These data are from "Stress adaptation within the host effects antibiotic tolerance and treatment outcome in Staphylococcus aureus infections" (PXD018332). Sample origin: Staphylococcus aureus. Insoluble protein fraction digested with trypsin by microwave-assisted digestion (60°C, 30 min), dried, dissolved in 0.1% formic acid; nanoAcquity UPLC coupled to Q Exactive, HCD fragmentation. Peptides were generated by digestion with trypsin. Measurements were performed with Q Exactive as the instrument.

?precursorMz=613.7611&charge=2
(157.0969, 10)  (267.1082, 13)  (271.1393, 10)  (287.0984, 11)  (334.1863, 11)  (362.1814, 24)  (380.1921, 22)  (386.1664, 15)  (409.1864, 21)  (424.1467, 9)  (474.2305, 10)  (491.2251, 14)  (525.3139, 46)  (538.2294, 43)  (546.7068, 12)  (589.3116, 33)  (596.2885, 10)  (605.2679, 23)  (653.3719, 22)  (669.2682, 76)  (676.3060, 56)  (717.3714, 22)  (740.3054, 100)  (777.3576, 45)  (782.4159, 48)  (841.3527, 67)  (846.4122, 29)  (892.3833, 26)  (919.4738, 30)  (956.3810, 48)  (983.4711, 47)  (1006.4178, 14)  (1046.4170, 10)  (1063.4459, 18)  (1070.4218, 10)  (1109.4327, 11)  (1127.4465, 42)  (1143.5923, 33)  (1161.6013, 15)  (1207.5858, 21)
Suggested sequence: VGNDTAMEM(ox)SR, probability 0.99
Modifications: oxidation on M9
Molecular formula: C46H79N15O20S2
Calculated monoisotopic mass: 1225.5067 Da
Error: +0.8 ppm
Explained intensity: 58%
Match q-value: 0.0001
Protein match: Cysteine synthase (cysK, P63870)
Position in protein: 245-255
Protein's organism: Staphylococcus aureus
Neutral mass: 1225.508 Da
Annotation: y3 409.1864, y4 538.2294, y5 669.2682, y6 740.3054, y7 841.3527, y8 956.3810, y9 1070.4218, y10 1127.4465, b2 157.0969, b3 271.1393, b4 386.1664, y4-CH4SO 474.2305, y5-CH4SO 605.2679, y6-CH4SO 676.3060, y7-CH4SO 777.3576, y8-CH4SO 892.3833, y9-CH4SO 1006.4178, y10-CH4SO 1063.4459, y10-H2O 1109.4327, internal GND 287.0984